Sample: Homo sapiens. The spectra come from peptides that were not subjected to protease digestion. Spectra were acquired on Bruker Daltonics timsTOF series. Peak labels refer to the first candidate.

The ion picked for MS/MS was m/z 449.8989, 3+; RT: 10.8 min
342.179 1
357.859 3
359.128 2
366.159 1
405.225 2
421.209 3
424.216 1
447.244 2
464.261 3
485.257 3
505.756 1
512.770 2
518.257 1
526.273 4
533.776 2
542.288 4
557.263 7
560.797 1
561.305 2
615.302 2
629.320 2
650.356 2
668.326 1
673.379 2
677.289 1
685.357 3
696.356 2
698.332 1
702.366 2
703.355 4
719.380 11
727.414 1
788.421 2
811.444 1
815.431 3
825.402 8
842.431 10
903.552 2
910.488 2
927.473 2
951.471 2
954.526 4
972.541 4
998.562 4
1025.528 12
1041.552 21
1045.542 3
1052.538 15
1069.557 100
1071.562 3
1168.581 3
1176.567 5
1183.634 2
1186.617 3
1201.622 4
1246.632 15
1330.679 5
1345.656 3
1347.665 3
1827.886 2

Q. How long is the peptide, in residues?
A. Its length is 11 residues.

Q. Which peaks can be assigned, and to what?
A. 1069.557 [b9], 1041.552 [a9], 1052.538 [b9-NH3], 1246.632 [y10], 719.380 [y6], 842.431 [b7], 825.402 [b7-NH3], 542.288 [y9 2+], 526.273 [b9-H2O 2+], 421.209 [b3], 1347.665 [precursor], 533.776 [y9-NH3 2+], 615.302 [y10-NH3 2+], 927.473 [y8], 629.320 [b5], 668.326 [b6-H2O]

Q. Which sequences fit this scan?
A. TYRAHGRINPY
Estimated confidence: 99%

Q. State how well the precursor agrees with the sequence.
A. Calculated m/z 449.9021 implies an error of -7.0 ppm.